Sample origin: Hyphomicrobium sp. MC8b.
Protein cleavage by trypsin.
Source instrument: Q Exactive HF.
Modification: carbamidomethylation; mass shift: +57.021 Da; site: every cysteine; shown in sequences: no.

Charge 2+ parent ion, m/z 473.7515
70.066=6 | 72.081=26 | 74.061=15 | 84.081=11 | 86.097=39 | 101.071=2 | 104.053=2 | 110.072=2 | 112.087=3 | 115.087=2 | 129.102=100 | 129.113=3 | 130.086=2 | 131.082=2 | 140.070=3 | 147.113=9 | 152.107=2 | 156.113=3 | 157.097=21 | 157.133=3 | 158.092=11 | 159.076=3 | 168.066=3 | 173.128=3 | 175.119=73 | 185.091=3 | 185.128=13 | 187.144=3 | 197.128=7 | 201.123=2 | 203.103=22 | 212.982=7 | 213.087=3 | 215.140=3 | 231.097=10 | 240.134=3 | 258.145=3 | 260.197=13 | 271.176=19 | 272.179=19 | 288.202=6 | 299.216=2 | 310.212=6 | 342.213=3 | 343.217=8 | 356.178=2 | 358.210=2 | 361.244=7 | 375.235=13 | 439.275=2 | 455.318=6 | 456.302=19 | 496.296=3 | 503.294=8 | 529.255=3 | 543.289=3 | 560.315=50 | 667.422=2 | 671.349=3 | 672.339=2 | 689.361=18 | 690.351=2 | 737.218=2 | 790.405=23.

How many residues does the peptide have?
A total of 9 residues.

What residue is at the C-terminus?
R, arginine.

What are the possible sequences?
GVTEGQSIR [near certain, 99%]

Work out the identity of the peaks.
* 72.081 = imm V
* 74.061 = imm T
* 86.097 = imm L/I
* 101.071 = imm Q
* 112.087 = imm R-NH3
* 129.102 = a2+
* 129.113 = imm R
* 157.097 = b2+
* 158.092 = y1-NH3+
* 173.128 = internal VT-CO
* 175.119 = y1+
* 201.123 = internal VT
* 203.103 = internal TE-CO
* 213.087 = internal TE-H2O
* 231.097 = internal TE
* 240.134 = b3-H2O+
* 258.145 = b3+
* 271.176 = y2-NH3+
* 288.202 = y2+
* 358.210 = y3-NH3+
* 375.235 = y3+
* 503.294 = y4+
* 543.289 = y5-NH3+
* 560.315 = y5+
* 671.349 = y6-H2O+
* 689.361 = y6+
* 790.405 = y7+

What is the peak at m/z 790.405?
The peak at m/z 790.405 comes from y7+, that is, the last 7 residues (TEGQSIR), charge 1+.